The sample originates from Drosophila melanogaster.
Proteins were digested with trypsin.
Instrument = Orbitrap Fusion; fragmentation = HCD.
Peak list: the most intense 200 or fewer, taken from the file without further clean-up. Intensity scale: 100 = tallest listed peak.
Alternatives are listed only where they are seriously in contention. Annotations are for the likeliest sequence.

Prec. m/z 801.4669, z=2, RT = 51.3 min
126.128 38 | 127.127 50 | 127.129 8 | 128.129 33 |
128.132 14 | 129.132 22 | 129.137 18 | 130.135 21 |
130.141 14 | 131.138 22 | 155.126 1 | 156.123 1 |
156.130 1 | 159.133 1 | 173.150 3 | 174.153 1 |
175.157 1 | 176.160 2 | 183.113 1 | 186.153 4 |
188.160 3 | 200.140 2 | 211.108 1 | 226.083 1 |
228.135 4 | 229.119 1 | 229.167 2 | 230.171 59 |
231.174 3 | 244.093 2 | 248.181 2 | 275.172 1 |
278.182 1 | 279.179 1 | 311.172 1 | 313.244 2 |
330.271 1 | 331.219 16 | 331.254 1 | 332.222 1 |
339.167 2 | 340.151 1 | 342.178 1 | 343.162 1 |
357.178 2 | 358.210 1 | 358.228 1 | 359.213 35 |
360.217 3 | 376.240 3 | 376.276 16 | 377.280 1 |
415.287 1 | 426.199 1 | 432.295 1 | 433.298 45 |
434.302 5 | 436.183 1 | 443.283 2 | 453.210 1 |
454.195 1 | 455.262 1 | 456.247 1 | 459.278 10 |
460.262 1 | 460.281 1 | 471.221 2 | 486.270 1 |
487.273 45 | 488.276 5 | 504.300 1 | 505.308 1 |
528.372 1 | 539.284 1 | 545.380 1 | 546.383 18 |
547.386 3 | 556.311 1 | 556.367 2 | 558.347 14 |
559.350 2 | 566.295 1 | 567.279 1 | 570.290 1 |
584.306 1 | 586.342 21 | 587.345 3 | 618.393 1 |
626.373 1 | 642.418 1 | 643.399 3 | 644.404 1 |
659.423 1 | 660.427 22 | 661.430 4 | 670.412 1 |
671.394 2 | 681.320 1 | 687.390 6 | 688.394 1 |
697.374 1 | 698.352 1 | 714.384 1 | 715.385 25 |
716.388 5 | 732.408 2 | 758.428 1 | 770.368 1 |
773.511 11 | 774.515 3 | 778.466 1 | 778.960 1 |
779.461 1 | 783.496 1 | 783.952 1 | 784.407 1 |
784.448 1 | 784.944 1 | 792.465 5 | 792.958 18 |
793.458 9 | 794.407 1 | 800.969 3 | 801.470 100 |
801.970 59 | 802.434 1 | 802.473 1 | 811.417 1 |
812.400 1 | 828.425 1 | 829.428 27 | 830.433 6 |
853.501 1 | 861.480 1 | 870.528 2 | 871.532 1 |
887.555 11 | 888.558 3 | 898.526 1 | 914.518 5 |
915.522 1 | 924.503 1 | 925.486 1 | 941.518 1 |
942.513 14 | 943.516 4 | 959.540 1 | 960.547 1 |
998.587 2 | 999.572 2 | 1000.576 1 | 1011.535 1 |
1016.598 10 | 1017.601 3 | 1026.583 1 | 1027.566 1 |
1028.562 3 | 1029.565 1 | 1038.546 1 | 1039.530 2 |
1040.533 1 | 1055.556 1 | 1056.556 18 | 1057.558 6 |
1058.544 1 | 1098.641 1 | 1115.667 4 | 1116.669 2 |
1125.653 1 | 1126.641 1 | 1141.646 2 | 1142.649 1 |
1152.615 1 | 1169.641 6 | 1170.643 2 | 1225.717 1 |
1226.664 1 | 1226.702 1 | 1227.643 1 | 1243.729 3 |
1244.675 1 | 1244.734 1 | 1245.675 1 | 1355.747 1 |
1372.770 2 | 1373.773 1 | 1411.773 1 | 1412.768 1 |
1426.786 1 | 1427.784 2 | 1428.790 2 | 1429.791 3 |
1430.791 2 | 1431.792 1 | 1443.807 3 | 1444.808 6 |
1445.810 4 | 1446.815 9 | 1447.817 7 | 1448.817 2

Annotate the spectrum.
126.13 = reporter, 127.13 = reporter, 127.13 = reporter, 128.13 = reporter, 128.13 = reporter, 129.13 = reporter, 129.14 = reporter, 130.14 = reporter, 130.14 = reporter, 131.14 = reporter, 200.14 = int QV-CO, 211.11 = int VE-H2O, 226.08 = int EN-H2O, 228.14 = int QV, 229.12 = int VE, 230.17 = tag ion, 231.17 = tag ion M+1, 244.09 = int EN, 331.22 = a1, 332.22 = a1 M+1, 339.17 = int QVE-H2O, 342.18 = int NLN, 343.16 = int VEN, 357.18 = int QVE, 359.21 = b1, 360.22 = b1 M+1, 376.28 = y1, 377.28 = y1 M+1, 415.29 = y2-H2O, 433.30 = y2, 434.30 = y2 M+1, 455.26 = int NLNI, 456.25 = int VENL, 459.28 = a2, 460.28 = a2 M+1, 471.22 = int QVEN, 487.27 = b2, 488.28 = b2 M+1, 528.37 = y3-H2O, 546.38 = y3, 547.39 = y3 M+1, 558.35 = a3, 559.35 = a3 M+1, 586.34 = b3, 587.35 = b3 M+1, 642.42 = y4-H2O, 643.40 = y4-NH3, 644.40 = y4-NH3 M+1, 660.43 = y4, 661.43 = y4 M+1, 687.39 = a4, 688.39 = a4 M+1, 697.37 = b4-H2O, 698.35 = b4-NH3, 715.39 = b4, 716.39 = b4 M+1, 773.51 = y5, 774.52 = y5 M+1, 792.47 = prec-H2O++, 792.96 = prec-NH3++, 793.46 = prec-NH3++ M+1, 801.47 = prec++, 801.97 = prec++ M+1, 802.47 = prec++ M+2, 811.42 = b5-H2O, 812.40 = b5-NH3, 829.43 = b5, 830.43 = b5 M+1, 870.53 = y6-NH3, 871.53 = y6-NH3 M+1, 887.56 = y6, 888.56 = y6 M+1, 914.52 = a6, 915.52 = a6 M+1, 924.50 = b6-H2O, 925.49 = b6-NH3, 942.51 = b6, 943.52 = b6 M+1, 998.59 = y7-H2O, 999.57 = y7-NH3, 1000.58 = y7-NH3 M+1, 1016.60 = y7, 1017.60 = y7 M+1, 1028.56 = a7, 1029.57 = a7 M+1, 1038.55 = b7-H2O, 1039.53 = b7-NH3, 1040.53 = b7-NH3 M+1, 1056.56 = b7, 1057.56 = b7 M+1, 1098.64 = y8-NH3, 1115.67 = y8, 1116.67 = y8 M+1, 1141.65 = a8, 1142.65 = a8 M+1, 1152.62 = b8-NH3, 1169.64 = b8, 1170.64 = b8 M+1, 1225.72 = y9-H2O, 1226.66 = b9, 1226.70 = y9-NH3, 1243.73 = y9, 1244.73 = y9 M+1

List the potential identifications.
- (tmt)-EQVENLNIGK(tmt), probability 99%

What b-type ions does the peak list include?
b1, b2, b3, b4, b5, b6, b7, b8 and b9.

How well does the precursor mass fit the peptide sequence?
The error is +0.1 ppm, given a calculated m/z of 801.4668.